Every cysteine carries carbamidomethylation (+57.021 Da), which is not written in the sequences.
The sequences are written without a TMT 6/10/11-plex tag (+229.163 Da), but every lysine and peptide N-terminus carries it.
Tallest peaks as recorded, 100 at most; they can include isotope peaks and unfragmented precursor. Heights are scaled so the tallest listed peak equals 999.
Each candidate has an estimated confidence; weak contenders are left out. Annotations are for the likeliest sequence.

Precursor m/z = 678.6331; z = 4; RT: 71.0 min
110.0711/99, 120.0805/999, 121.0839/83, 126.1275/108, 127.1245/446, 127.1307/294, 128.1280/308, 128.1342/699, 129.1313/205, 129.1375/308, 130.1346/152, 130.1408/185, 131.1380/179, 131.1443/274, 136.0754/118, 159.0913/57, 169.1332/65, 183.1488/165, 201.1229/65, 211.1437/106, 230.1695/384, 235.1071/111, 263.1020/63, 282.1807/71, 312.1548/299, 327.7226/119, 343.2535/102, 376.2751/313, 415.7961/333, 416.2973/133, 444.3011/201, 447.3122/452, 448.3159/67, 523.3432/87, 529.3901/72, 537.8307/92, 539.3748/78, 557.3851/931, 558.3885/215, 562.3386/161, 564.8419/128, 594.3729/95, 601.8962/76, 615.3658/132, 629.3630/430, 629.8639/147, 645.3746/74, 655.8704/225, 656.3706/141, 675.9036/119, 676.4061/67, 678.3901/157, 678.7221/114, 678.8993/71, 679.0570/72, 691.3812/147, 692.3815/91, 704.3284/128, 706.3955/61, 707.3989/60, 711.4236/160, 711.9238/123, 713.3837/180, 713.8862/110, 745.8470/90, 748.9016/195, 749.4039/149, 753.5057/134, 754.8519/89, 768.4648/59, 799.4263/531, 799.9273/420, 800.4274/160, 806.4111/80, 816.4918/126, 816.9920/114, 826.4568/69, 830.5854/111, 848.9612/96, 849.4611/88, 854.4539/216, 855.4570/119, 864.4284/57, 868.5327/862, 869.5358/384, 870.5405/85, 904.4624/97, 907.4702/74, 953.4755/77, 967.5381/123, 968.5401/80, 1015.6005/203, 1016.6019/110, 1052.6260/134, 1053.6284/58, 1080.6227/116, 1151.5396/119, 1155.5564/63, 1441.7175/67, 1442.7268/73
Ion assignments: 376.2751 [y_1 +K] | 447.3122 [y_2 +A] | 562.3386 [y_3 +N[Deamidated]] | 691.3812 [y_4 +E] | 806.4111 [y_5 +D] | 953.4755 [y_6 +F] | 655.8704 [y_7++ +K] | 713.3837 [y_8++ +D] | 748.9016 [y_9++ +A] | 799.4263 [y_10++ +T] | 848.9612 [y_11++ +V] | 343.2535 [b_1 +I] | 444.3011 [b_2 +T] | 557.3851 [b_3 +L] | 753.5057 [b_5 +PV] | 868.5327 [b_6 +D] | 1015.6005 [b_7 +F] | 539.3748 [b_3-H2O] | 529.3901 [a_3] | 183.1488 [internal LP-CO] | 201.1229 [internal VT] | 211.1437 [internal LP] | 235.1071 [internal DF-CO] | 263.1020 [internal DF] | 312.1548 [internal PVD] | 645.3746 [internal TADK] | 749.4039 [internal KFDE] | 120.0805 [Imm-F] | 230.1695 [tag ion] | 126.1275 [reporter] | 127.1245 [reporter] | 127.1307 [reporter] | 128.1280 [reporter] | 128.1342 [reporter] | 129.1313 [reporter] | 129.1375 [reporter] | 130.1346 [reporter] | 130.1408 [reporter] | 131.1380 [reporter] | 131.1443 [reporter] | 121.0839 [Imm-F isotope] | 448.3159 [y_2 isotope] | 558.3885 [b_3 isotope] | 656.3706 [y_7++ isotope] | 692.3815 [y_4 isotope] | 713.8862 [y_8++ isotope] | 799.9273 [y_10++ isotope] | 800.4274 [y_10++ 2nd isotope] | 849.4611 [y_11++ isotope] | 869.5358 [b_6 isotope] | 870.5405 [b_6 2nd isotope] | 1016.6019 [b_7 isotope]
Match: ITLPVDFVTADKFDEN[Deamidated]AK (confidence 99%)
PTMs: deamidation on N16; Chemical formula: C116[13C]12H202N23[15N]3O37; Precursor error: -0.2 ppm; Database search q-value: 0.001; Source protein: Phosphoglycerate kinase 1 (Pgk1, P09411); Position in protein: 280-297; Order not fixed by the main ion series: P4-V5

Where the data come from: Material from Mus musculus was analysed. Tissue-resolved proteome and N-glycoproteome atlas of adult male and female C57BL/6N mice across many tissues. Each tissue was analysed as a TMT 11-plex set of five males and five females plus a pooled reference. Sample conditions: strain: C57BL/6N; sex: male and female mixed in TMT set. Enzyme used for proteolysis: trypsin. Acquisition: HCD on Orbitrap Exploris 240.